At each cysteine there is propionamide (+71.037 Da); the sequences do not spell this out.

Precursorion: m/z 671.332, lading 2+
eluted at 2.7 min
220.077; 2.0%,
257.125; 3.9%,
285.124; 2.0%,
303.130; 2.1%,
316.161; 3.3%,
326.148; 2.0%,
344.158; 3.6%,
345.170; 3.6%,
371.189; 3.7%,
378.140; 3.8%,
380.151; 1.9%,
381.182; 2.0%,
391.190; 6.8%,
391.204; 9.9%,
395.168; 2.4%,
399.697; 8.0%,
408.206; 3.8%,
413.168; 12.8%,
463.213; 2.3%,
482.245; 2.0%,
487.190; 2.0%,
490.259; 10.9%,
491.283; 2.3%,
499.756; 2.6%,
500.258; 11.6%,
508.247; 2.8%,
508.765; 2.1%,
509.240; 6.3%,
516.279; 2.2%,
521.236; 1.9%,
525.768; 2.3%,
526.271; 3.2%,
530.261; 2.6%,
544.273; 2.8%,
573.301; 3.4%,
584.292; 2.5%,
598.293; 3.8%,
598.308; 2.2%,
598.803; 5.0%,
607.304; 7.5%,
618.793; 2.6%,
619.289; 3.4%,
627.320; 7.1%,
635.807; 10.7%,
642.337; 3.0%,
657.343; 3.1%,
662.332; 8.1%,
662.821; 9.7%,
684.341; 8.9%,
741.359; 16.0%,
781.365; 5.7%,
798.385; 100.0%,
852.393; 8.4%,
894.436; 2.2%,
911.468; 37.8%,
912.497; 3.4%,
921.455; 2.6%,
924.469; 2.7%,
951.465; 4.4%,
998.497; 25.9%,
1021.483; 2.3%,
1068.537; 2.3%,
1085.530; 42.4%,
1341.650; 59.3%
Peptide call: AGQSSLGGGHVSER
Confidence in the match: almost certain
Mods: none; Molecular formula: C53H88N20O21; Calculated monoisotopic mass: 1340.6433 Da; Explained intensity: 78%; Precursor neutral mass: 1340.649 Da; Order not shown by the fragments: S12-R14
Peak assignments:
- 257.13: b3
- 303.13: internal QSS
- 316.16: a4
- 326.15: b4-H2O
- 344.16: b4
- 371.19: y7++
- 391.19: y3
- 399.70: y8++
- 490.26: y4
- 499.76: y10++
- 516.28: a6
- 526.27: b6-H2O
- 544.27: b6
- 598.29: y12-H2O++
- 607.30: y12++
- 627.32: y5
- 635.81: y13++
- 662.33: parent-H2O++
- 662.82: parent-NH3++
- 684.34: y6
- 741.36: y7
- 781.37: y8-NH3
- 798.39: y8
- 852.39: b10
- 894.44: y9-NH3
- 911.47: y9
- 951.47: b11
- 998.50: y10
- 1021.48: b12-NH3
- 1085.53: y11
- 1341.65: parent

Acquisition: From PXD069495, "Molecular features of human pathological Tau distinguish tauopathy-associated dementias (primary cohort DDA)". The analysed material came from Homo sapiens. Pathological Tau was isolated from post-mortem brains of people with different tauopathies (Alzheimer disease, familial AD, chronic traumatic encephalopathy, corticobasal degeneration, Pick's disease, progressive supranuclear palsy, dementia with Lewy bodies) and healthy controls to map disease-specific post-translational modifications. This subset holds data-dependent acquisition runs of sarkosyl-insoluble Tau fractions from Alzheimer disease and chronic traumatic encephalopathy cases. Experimental condition: material: cerebral cortex; clinical group: chronic traumatic encephalopathy; extract: sarkosyl-insoluble fraction. Proteins were proteolysed with trypsin. Data were collected on timsTOF Pro.